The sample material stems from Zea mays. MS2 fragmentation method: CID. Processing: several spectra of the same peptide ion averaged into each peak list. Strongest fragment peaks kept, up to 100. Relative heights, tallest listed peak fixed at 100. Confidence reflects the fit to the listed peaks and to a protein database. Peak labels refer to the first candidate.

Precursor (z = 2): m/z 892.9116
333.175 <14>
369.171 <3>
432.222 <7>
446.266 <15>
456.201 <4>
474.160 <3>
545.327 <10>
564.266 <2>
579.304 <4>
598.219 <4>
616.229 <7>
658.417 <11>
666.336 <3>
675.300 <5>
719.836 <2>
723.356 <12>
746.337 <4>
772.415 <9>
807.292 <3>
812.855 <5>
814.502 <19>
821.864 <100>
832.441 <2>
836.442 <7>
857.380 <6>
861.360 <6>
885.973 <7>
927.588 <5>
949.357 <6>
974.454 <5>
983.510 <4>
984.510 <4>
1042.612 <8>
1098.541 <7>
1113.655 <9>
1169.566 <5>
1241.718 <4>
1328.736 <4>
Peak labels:
821.864 → y15++
333.175 → y3
723.356 → y7
836.442 → y8
616.229 → b6
949.357 → b9
857.380 → y16++
812.855 → y15-H2O++
1169.566 → y11
984.510 → y9 M+1
579.304 → y5
983.510 → y9
598.219 → b6-H2O
456.201 → b5
474.160 → internal-PESC[Carbamidomethyl]
369.171 → b4
666.336 → y6
Suggested sequence: AAPESC[Carbamidomethyl]ADFLGSFVADK
Posterior probability: 99%
Mods: carbamidomethylation on C6
Chemical formula: C78H117N19O27S
Monoisotopic mass: 1783.8087 Da
Matched intensity: 57%
Bonds covered: 11 of 16